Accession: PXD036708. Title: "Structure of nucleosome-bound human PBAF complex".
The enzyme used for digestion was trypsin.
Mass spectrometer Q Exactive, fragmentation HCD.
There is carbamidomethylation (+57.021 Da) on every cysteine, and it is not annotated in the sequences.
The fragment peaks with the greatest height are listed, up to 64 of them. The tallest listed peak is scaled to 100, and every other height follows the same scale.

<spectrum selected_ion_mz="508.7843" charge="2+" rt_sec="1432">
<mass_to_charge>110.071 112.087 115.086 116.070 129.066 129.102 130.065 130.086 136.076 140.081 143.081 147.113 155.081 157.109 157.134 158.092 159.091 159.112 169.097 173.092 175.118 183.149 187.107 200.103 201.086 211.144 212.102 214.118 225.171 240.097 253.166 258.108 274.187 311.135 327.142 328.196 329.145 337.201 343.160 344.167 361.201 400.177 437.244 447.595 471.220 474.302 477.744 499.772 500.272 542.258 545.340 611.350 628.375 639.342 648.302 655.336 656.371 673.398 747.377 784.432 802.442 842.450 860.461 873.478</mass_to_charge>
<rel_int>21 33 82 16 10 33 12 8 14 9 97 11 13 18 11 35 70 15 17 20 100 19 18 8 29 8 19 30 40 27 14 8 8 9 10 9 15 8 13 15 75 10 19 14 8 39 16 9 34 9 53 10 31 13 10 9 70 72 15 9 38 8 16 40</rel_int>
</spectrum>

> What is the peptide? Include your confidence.
1. RLVGTEWR (prob. 90%)

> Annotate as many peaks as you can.
175.12  y1
361.20  y2
656.37  b6
159.09  Imm-W
158.09  y1-NH3
500.27  parent-NH3(2+)
112.09  Imm-R-NH3
628.38  a6
157.11  y1-H2O
860.46  y7
747.38  y6
344.17  y2-NH3
253.17  b2-NH3
639.34  b6-NH3
648.30  y5
842.45  b7

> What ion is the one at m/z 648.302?
m/z 648.302 represents y5, namely the last 5 residues (GTEWR), charge 1+.

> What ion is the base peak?
The peak at m/z 175.118 is y1: the last residue (R), charge 1+.

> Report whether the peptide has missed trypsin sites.
1; cleavage was missed after R1.